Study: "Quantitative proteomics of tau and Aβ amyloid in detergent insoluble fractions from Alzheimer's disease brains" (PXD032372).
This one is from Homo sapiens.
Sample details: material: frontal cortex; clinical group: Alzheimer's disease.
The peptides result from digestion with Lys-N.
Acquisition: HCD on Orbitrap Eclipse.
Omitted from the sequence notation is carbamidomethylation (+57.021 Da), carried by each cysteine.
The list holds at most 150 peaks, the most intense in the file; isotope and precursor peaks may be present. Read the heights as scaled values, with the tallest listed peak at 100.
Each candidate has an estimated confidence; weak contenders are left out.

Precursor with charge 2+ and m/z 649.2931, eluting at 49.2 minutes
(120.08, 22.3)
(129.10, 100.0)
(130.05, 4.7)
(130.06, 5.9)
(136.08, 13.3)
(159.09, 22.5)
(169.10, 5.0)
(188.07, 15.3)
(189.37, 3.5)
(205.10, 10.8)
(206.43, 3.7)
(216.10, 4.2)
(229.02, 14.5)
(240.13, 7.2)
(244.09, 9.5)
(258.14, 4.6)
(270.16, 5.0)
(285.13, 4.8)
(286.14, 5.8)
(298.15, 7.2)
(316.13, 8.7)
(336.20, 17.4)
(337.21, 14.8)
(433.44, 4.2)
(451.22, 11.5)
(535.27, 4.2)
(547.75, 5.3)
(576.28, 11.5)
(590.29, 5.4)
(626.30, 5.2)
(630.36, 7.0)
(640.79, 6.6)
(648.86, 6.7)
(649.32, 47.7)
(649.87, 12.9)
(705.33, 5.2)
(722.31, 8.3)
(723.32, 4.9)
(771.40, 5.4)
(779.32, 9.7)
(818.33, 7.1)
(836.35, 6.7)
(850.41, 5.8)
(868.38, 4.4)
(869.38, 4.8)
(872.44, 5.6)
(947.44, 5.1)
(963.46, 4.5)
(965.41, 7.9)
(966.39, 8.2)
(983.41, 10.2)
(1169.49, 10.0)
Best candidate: KWDYEKNEW
Probability: 0.99
Mass error: -4.5 ppm | Share of listed intensity explained: 27% | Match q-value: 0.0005 | Observed mass: 1296.572 Da | Order not shown by the fragments: N7-E8
Peak assignments: 136.08: imm(Y); 159.09: imm(W); 205.10: y1; 298.15: b2-17; 316.13: y2-18; 576.28: y4; 640.79: precursor-17(2+); 705.33: y5; 722.31: b5; 723.32: b5 isotope; 850.41: b6; 868.38: y6; 869.38: y6 isotope; 965.41: y7-18; 966.39: y7-17; 983.41: y7; 1169.49: y8